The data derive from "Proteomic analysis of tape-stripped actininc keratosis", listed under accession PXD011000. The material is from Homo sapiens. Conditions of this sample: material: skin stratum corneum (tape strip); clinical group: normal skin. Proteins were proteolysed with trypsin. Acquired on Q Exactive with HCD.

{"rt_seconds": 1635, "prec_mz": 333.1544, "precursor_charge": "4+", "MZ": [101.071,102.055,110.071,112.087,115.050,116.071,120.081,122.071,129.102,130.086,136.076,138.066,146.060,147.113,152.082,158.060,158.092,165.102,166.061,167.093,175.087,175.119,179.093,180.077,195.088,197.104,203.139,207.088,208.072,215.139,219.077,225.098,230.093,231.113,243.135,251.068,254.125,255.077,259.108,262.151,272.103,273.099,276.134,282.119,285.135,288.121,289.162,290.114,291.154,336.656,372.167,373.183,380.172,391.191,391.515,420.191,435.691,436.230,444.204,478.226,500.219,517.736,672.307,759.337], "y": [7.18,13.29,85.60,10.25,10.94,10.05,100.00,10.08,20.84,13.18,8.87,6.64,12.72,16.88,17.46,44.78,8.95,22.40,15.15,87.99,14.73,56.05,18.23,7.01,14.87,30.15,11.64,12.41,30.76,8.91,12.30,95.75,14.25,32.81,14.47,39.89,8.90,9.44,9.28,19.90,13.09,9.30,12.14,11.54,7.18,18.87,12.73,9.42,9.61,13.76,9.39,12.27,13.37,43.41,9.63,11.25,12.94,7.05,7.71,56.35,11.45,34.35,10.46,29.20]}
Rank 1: ASHFQSH[Carbamidomethyl]SSER
Match confidence: fairly confident
PTMs: carbamidomethylation on H7; Formula: C54H80N20O20; Calculated mass: 1328.5858 Da; Mass error: +2.0 ppm; Explained intensity: 39%; Protein: Filaggrin-2 (FLG2, Q5D862); Protein positions: 2325-2335; Measured neutral mass: 1328.588 Da
Fragment assignments: Q immonium 101.071, E immonium 102.055, H immonium 110.071, R-NH3 immonium 112.087, F immonium 120.081, y1-NH3 158.092, y1 175.119, y5(2+) 336.656, int SHF 372.167, y3-H2O 373.183, y6(2+) 380.172, y3 391.191, y10(3+) 420.191, y7-NH3(2+) 435.691, y7(2+) 444.204, y4 478.226, y8(2+) 517.736, y5 672.307, y6 759.337